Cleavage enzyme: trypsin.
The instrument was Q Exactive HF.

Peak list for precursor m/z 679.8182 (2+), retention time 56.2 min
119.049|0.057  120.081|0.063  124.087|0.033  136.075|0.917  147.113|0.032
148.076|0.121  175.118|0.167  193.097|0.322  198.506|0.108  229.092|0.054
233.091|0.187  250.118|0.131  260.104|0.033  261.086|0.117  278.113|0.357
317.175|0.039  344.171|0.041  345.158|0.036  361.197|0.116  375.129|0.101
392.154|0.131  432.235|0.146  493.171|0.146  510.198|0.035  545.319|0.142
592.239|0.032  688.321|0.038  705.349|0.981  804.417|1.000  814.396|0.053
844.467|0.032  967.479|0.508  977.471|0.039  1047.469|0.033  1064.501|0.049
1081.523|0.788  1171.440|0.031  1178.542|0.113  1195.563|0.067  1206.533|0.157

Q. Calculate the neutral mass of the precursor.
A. Neutral mass: 1357.622 Da; formula: (m/z − 1.00728) × 2.

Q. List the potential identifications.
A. YNNYVC(cam)LAWR (0.99)

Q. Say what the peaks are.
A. 804.42 is y6+, 705.35 is y5+, 136.08 is Y immonium, 1081.52 is y8+, 967.48 is y7+, 278.11 is b2+, 175.12 is y1+, 432.24 is y3+, 545.32 is y4+, 250.12 is a2+, 392.15 is b3+, 261.09 is b2-NH3+, 361.20 is y2+, 1178.54 is y9-NH3+, 375.13 is b3-NH3+, 1195.56 is y9+, 229.09 is int NN, 1064.50 is y8-NH3+, 344.17 is y2-NH3+, 688.32 is y5-NH3+, 345.16 is int C(cam)LA, 260.10 is b2-H2O+

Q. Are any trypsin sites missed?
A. No.

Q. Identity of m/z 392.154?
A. The identity of the m/z 392.154 peak is b3+: the first 3 residues (YNN), charge 1+.